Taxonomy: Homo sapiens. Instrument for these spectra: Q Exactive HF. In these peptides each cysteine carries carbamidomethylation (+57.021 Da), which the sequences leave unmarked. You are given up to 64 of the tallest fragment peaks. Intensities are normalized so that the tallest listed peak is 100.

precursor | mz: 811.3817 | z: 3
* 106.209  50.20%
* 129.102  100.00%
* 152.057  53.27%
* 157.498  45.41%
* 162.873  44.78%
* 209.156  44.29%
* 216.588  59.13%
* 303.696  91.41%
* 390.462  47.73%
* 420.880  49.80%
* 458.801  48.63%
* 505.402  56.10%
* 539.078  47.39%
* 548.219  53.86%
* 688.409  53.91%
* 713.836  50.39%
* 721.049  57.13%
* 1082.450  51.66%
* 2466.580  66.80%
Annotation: nothing assigned
ID: no confident match
Measured neutral mass: 2431.123 Da